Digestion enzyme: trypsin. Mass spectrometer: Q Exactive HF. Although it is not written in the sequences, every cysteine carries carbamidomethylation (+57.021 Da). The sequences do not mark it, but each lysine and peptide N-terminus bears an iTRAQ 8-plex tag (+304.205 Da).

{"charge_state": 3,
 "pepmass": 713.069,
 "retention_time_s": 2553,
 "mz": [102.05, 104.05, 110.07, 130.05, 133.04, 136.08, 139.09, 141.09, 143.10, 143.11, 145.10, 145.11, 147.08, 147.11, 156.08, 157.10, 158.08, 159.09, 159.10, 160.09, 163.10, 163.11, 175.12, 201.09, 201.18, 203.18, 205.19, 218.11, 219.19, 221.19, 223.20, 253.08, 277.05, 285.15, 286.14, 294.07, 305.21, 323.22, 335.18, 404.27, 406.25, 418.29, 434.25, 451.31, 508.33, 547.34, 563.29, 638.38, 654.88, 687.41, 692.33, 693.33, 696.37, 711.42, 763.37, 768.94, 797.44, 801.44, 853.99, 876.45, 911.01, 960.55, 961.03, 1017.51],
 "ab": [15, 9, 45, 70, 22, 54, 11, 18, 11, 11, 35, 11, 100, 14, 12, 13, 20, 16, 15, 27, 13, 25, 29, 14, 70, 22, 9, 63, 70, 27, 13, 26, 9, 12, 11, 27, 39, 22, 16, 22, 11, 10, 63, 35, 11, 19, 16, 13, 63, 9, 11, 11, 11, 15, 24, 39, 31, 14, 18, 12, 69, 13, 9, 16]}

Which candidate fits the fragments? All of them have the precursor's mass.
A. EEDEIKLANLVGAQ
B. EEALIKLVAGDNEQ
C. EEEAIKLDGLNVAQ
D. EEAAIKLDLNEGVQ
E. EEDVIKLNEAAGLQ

The answer is C. Tally of matched b and y ions: 6 for A, 3 for B, 14 for C, 3 for D and 4 for E.

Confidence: almost certain, 99%
Fragment ions:
147.08	y1
130.05	y1-NH3
911.01	b11 2+
654.88	b6 2+
434.25	b1
218.11	y2
768.94	b8 2+
797.44	b9 2+
763.37	b4
853.99	b10 2+
563.29	b2
711.42	b7 2+
102.05	immonium E
201.09	y2-NH3
960.55	b12 2+
876.45	b5
285.15	int GLN
692.33	b3
286.14	int LDG
406.25	a1